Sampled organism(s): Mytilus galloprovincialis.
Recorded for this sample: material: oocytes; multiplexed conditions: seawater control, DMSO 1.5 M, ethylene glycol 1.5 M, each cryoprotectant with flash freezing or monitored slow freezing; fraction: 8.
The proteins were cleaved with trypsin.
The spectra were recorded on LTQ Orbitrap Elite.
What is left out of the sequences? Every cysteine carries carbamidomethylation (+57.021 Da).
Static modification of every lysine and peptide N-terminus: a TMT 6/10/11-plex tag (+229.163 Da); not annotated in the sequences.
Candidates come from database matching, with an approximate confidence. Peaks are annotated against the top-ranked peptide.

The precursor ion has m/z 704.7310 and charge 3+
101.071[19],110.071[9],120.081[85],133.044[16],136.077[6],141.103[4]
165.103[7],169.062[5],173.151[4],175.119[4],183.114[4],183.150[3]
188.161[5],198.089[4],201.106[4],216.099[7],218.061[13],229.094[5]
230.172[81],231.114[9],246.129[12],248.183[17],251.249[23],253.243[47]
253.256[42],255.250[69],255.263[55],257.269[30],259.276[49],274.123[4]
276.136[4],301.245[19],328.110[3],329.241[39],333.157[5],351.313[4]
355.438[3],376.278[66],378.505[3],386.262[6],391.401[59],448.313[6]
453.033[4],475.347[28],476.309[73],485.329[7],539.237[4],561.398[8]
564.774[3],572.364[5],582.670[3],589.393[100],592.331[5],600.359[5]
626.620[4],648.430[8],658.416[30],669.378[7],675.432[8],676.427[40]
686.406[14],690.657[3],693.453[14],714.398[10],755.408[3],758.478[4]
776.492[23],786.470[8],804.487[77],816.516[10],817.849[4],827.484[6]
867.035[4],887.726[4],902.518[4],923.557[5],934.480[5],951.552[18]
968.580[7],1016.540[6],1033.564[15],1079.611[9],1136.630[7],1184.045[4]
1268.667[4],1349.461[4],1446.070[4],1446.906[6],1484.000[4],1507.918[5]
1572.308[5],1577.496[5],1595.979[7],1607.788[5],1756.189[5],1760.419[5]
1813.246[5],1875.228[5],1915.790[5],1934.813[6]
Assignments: immonium Q at 101.071, immonium F at 120.081, immonium C(cam) at 133.044, int(SQ-H2O) at 198.089, int(SQ) at 216.099, int(GC) at 218.061, int(NN) at 229.094, intact tag at 230.172, int(CI-CO) at 246.129, int(CI) at 274.123, int(QF) at 276.136, a1 at 301.245, b1 at 329.241, int(FQG) at 333.157, y1 at 376.278, a2 at 448.313, y2 at 475.347, b2 at 476.309, a3 at 561.398, y3-NH3 at 572.364, b3 at 589.393, a4 at 648.430, b4-H2O at 658.416, b4 at 676.427, y4-NH3 at 686.406, a5 at 776.492, b5-H2O at 786.470, b5 at 804.487, y5 at 816.516, a6 at 923.557, b6 at 951.552, y7-NH3 at 1016.540, y7 at 1033.564, b7 at 1079.611, b8 at 1136.630
Shortlist:
1. VFLSQFQGCINNVK (99%)
Modified residues: only the fixed ones
Backbone bonds with an ion: 11 of 13
Neutral mass: 2111.171 Da
Order taken from the database: I10-N12